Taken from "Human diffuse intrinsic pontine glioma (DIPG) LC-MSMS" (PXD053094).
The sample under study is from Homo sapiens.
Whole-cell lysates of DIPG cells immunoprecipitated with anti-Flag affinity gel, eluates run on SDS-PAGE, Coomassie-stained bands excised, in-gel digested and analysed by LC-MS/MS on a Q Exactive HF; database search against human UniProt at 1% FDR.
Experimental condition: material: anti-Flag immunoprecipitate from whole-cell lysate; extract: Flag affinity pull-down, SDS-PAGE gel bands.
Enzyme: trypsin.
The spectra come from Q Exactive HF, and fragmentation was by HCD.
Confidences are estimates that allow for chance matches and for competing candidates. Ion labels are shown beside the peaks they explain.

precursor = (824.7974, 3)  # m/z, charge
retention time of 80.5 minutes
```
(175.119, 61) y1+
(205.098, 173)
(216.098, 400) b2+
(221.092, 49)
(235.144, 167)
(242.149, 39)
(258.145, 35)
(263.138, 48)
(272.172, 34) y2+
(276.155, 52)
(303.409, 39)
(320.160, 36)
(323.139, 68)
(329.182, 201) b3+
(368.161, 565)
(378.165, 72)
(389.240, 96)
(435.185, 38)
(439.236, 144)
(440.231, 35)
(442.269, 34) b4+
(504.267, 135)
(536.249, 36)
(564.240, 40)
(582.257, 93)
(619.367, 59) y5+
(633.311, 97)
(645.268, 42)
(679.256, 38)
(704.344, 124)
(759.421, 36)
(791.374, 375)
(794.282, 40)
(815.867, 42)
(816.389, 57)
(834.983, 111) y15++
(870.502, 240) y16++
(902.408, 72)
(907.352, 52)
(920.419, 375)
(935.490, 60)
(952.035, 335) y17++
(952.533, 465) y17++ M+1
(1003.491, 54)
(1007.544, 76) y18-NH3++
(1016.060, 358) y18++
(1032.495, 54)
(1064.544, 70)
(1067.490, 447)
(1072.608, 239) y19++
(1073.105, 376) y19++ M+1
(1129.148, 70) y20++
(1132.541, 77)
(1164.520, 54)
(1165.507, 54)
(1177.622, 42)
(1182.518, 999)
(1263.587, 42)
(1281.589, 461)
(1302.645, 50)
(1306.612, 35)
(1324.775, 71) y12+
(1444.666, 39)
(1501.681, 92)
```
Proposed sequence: TNILQYASTRPPTLSPIPHIPR
Posterior probability: 0.90
Chemical formula: C112H182N32O31
Monoisotopic mass: 2471.3649 Da
Explained intensity: 35%
Measured neutral mass: 2471.370 Da
Residues the ladder does not order: T1-N2, S8-R10, P11-I17, P18-I20